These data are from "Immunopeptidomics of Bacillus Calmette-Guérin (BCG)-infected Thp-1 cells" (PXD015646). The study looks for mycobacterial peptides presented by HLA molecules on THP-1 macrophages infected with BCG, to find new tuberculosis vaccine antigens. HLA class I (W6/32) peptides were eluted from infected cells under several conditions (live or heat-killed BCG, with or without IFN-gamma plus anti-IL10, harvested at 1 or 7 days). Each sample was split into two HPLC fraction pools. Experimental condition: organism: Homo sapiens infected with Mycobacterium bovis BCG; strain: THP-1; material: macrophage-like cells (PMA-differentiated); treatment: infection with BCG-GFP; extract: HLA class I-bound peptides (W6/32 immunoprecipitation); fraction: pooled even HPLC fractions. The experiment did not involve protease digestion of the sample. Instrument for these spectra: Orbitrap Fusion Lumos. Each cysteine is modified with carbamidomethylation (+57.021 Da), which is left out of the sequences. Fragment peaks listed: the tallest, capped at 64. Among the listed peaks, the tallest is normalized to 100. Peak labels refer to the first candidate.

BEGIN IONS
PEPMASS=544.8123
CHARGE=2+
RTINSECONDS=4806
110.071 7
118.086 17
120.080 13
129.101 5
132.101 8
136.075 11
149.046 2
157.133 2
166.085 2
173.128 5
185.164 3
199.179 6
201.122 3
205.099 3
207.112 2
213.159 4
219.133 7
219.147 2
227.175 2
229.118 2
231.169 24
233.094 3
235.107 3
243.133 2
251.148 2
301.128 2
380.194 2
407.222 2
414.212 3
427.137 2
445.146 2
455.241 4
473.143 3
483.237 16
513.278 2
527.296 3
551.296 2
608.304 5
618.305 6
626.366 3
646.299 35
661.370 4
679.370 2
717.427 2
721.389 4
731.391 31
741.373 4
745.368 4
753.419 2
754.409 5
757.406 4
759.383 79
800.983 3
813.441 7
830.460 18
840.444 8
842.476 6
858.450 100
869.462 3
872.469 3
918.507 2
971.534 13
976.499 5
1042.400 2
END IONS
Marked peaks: immonium H (110.071), y(1) (118.086), immonium Y (136.075), a(2) (205.099), y(2)-H2O (213.159), y(2) (231.169), b(2) (233.094), int LH (251.148), int HY (301.128), b(6)++ (380.194), int LHY (414.212), a(4) (455.241), b(4) (483.237), int HYLV (513.278), int LHYL (527.296), a(5) (618.305), b(5) (646.299), a(6) (731.391), b(6)-H2O (741.373), b(6) (759.383), a(7) (830.460), b(7)-H2O (840.444), b(7) (858.450), b(8) (971.534)
Peptide: TMLHYLVLV
P(correct): 99%
Lower-ranked matches: n/a
Mods: none; Formula: C52H85N11O12S; Calculated monoisotopic mass: 1087.6100 Da; Share of listed intensity explained: 72%; Cleavages seen: 6 of 8; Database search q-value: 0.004; Order not shown by the fragments: T1-M2, L3-H4